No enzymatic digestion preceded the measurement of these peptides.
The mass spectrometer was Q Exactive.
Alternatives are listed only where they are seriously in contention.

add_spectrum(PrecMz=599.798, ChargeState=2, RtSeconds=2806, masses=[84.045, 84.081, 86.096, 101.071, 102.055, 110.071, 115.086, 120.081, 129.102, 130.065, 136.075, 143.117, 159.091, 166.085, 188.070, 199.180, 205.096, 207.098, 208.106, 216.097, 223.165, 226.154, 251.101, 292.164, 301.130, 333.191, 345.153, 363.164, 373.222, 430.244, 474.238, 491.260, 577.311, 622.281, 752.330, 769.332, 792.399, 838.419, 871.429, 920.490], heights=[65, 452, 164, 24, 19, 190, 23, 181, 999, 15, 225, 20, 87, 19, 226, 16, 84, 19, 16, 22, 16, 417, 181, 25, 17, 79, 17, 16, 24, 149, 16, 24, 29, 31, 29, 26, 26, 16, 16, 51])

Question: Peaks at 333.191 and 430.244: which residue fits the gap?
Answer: The gap amounts to 97.053; the matching residue is proline (P) at residue mass 97.053.

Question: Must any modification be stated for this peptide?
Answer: No modifications to list.

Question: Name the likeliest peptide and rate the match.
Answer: DYKNTFPKW
Confidence: 99%

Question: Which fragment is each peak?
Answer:
84.081 → immonium K-NH3
120.081 → immonium F
136.075 → immonium Y
159.091 → immonium W
205.096 → y1
251.101 → a2
333.191 → y2
345.153 → int NTF-H2O
363.164 → int NTF
373.222 → int FPK
430.244 → y3
491.260 → int KNTF
577.311 → y4
622.281 → b5
792.399 → y6
920.490 → y7

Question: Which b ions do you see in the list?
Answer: b5.

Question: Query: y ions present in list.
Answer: y1, y2, y3, y4, y6 and y7.